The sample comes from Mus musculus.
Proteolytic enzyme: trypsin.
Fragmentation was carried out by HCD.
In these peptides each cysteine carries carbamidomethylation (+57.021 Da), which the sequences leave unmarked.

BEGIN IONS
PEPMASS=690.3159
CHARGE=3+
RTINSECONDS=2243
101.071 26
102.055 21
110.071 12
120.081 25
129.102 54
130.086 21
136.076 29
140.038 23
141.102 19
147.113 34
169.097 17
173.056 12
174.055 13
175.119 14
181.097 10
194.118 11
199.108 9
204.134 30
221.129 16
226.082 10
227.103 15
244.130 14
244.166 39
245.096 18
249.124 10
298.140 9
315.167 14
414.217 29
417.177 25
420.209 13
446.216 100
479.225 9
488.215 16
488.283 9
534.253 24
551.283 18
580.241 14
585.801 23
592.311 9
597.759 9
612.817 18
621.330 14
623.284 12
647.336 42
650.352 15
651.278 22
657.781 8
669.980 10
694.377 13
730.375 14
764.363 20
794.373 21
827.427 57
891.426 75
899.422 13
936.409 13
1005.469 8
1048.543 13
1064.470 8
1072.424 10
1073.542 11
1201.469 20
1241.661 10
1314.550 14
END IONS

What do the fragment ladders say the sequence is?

Taking the precursor at m/z 690.3159 with its charge of 3+, we get a neutral mass of 2067.926 Da.

From the C-terminus, the y series, with water plus one proton (19.018) as its origin:
y1 147.113: +128.095 = K
y2 204.134: +57.021 = G
y4 420.209: +216.075 = maybe D + T, or E + S; order not shown
y5 534.253: +114.044 = N
y6 647.336: +113.083 = L/I
y7 794.373: +147.037 = M(+15.99)
y8 891.426: +97.053 = P
y9 1005.469: +114.043 = N
The gap from the last y ion to the whole peptide (MH+) is 1063.46, which corresponds to residues not identified by this step

Take a proton (1.007) as the start and read the b series from the N-terminus:
b2 169.097: +168.090 = maybe A + P; order not shown
b3 298.140: +129.043 = E
b4 488.215: +190.075 = W(+3.99)
b5 651.278: +163.063 = Y
b6 764.363: +113.085 = L/I
b8 936.409: +172.046 = maybe D + G; order not shown
b9 1064.470: +128.061 = Q

Together the steps give [168.090 Da]EW(kyn)YL[172.046 Da]QNPM(ox)LN[216.075 Da]GK, with each open stretch written as its mass. Leu and Ile weigh the same, so both are written L.

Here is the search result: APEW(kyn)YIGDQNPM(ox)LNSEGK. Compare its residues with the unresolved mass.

Gap 168.090 -> AP (168.090)
Gap 172.046 -> GD (172.048)
Gap 216.075 -> SE (216.075)
Its calculated mass is 2067.921 Da, and the precursor gives 2067.926.

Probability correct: 0.90
Annotation: 147.113: y1 | 204.134: y2 | 420.209: y4 | 534.253: y5 | 647.336: y6 | 794.373: y7 | 891.426: y8 | 446.216: y8 2+ | 1005.469: y9 | 169.097: b2 | 298.140: b3 | 488.215: b4 | 651.278: b5 | 764.363: b6 | 936.409: b8 | 1064.470: b9 | 129.102: y1-H2O | 130.086: y1-NH3 | 315.167: y3-H2O | 730.375: y7-CH4SO | 827.427: y8-CH4SO | 414.217: y8-CH4SO 2+ | 141.102: a2 | 623.284: a5 | 173.056: internal GD | 199.108: internal PE-CO | 227.103: internal PE | 245.096: internal PM(ox) | 417.177: internal PEW(kyn) | 580.241: internal PEW(kyn)Y | 101.071: immonium Q | 102.055: immonium E | 136.076: immonium Y